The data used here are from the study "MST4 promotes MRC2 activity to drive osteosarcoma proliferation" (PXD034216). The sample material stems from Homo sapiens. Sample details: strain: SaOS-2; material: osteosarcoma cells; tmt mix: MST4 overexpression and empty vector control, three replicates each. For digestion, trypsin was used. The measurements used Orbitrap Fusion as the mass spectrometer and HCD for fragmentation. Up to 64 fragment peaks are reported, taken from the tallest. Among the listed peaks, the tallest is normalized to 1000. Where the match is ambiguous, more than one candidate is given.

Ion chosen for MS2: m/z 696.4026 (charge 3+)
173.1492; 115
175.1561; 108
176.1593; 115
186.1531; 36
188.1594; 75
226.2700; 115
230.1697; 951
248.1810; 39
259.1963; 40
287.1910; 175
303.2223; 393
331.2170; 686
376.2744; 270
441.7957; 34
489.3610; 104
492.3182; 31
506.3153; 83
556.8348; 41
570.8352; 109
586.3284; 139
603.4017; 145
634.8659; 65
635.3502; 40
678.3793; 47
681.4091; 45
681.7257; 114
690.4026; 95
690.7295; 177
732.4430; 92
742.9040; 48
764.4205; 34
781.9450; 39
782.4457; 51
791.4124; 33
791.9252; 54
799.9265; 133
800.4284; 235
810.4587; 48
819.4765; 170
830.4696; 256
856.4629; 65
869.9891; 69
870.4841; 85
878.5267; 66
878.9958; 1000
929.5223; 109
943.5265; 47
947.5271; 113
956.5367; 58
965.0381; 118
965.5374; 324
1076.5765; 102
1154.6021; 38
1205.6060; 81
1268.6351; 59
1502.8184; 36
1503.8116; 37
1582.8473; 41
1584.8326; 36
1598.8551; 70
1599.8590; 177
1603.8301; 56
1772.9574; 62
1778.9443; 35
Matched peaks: 230.1697 -> intact tag | 303.2223 -> a1+ | 331.2170 -> b1+ | 376.2744 -> y1+ | 441.7957 -> b4++ | 489.3610 -> y2+ | 506.3153 -> b5++ | 570.8352 -> b6++ | 586.3284 -> y11+++ | 603.4017 -> y3+ | 634.8659 -> b7++ | 678.3793 -> b8++ | 681.4091 -> int(PPK[TMT6plex]E) | 690.4026 -> precursor-H2O+++ | 690.7295 -> precursor-NH3+++ | 732.4430 -> y4+ | 742.9040 -> b9++ | 781.9450 -> y9++ | 782.4457 -> y9++ isotope | 791.4124 -> b10-NH3++ | 799.9265 -> b10++ | 800.4284 -> b10++ isotope | 810.4587 -> int(PPK[TMT6plex]EE) | 819.4765 -> y5+ | 830.4696 -> y10++ | 856.4629 -> b11++ | 869.9891 -> y11-H2O++ | 870.4841 -> y11-NH3++ | 878.9958 -> y11++ | 929.5223 -> y6-H2O+ | 947.5271 -> y6+ | 1076.5765 -> y7+ | 1205.6060 -> y8+ | 1598.8551 -> b10+
Best hit: [TMT6plex]-TPPK[TMT6plex]EEQSENLK[TMT6plex], 0.99
Mods: a TMT 6/10/11-plex tag on the N-terminus, a TMT 6/10/11-plex tag on K4 and a TMT 6/10/11-plex tag on K12
Molecular formula: C83[13C]12H158N19[15N]3O29
Share of listed intensity explained: 73%
Protein: Protein odr-4 homolog (ODR4, Q5SWX8)
Residues: 47-58
Species: Homo sapiens
Residues the ladder does not order: none